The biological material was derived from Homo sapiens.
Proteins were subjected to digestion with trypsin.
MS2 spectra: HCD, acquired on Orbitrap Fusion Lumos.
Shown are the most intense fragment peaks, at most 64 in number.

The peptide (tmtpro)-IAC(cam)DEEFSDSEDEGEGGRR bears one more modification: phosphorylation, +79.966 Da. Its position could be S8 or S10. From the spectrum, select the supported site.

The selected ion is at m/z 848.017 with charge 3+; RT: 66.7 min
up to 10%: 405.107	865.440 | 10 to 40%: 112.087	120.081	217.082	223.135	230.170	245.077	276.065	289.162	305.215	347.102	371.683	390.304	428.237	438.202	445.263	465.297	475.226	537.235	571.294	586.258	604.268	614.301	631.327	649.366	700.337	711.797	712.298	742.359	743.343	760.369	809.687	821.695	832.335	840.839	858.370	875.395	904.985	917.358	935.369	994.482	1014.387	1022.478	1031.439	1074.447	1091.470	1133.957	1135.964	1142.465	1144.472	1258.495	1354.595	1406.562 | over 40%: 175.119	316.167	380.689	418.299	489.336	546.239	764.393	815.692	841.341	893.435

The modified site is S8, giving (tmtpro)-IAC(cam)DEEFS(ph)DSEDEGEGGRR. A modification at S8 accounts for y10++ at 546.239 and y10 at 1091.470, whereas one at S10 does not.

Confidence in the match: 0.98
Peaks accounted for: 380.689 is y7++, 175.119 is y1, 546.239 is y10++, 418.299 is b1, 764.393 is b4, 316.167 is y6++, 489.336 is b2, 893.435 is b5, 305.215 is cleaved tag, 760.369 is y7, 120.081 is imm(F), 223.135 is y4++, 428.237 is y4-NH3, 390.304 is a1, 1022.478 is b6, 614.301 is y6-NH3, 371.683 is y7-H2O++, 1091.470 is y10, 445.263 is y4, 649.366 is b3, 858.370 is y8-NH3, 245.077 is DE internal, 743.343 is y7-NH3, 438.202 is y8++, 1074.447 is y10-NH3, 631.327 is y6, 840.839 is y15-H3PO4++, 276.065 is C(cam)D internal, 742.359 is y7-H2O, 711.797 is y13-H3PO4++, 347.102 is AC(cam)D internal, 112.087 is imm(R-NH3), 875.395 is y8, 537.235 is y10-H2O++, 217.082 is SE internal, 994.482 is a6, 405.107 is C(cam)DE internal, 865.440 is a5